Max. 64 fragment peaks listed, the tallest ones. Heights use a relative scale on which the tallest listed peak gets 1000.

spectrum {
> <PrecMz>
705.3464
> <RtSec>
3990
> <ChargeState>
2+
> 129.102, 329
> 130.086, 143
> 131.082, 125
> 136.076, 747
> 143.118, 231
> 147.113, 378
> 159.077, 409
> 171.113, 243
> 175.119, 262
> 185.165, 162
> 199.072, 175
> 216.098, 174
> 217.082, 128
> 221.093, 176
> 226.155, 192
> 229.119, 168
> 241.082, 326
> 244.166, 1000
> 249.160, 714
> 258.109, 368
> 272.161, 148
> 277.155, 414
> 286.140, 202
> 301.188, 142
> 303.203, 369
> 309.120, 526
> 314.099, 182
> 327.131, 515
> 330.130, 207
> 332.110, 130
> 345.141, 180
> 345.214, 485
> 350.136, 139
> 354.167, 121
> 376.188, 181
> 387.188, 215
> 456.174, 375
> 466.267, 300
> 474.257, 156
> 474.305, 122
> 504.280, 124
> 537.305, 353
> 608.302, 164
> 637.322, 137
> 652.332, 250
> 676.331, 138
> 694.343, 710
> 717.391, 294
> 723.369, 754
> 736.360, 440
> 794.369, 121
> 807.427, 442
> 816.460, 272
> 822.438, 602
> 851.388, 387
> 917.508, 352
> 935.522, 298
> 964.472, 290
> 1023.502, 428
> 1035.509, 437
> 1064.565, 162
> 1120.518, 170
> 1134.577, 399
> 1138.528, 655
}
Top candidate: TGIDSELGYETPK
Estimated probability: 99%
PTMs: none
Chemical formula: C61H96N14O24
Precursor error: +4.3 ppm
Matched intensity: 38%
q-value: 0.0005
Precursor neutral mass: 1408.678 Da
Assignments: 129.10 is y1-H2O | 130.09 is y1-NH3 | 131.08 is a2 | 136.08 is imm. Y | 147.11 is y1 | 159.08 is b2 | 226.16 is y2-H2O | 244.17 is y2 | 272.16 is b3 | 286.14 is internal GID | 314.10 is internal DSE-H2O | 332.11 is internal DSE | 345.21 is y3 | 350.14 is internal GYE | 387.19 is b4 | 474.26 is y4 | 637.32 is y5 | 676.33 is y6-H2O | 694.34 is y6 | 807.43 is y7 | 1023.50 is y9 | 1120.52 is y10-H2O | 1138.53 is y10
Apparently also in the isolation window: ESQELVADAYGVK (2+), giving 217.08 is b2 | 303.20 is y3 | 345.14 is b3 | 466.27 is y4 | 537.31 is y5 | 652.33 is y6 | 723.37 is y7 | 822.44 is y8 | 935.52 is y9 | 1064.57 is y10

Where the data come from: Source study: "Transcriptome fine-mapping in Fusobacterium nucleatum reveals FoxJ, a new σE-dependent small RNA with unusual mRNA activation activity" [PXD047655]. Taxon: Fusobacterium nucleatum subsp. nucleatum ATCC 23726. Sample conditions: strain: ATCC 23726; material: cells; genome: NZ_CP028109.1. Cleavage enzyme: trypsin. Fragmentation: HCD; instrument: Orbitrap Fusion.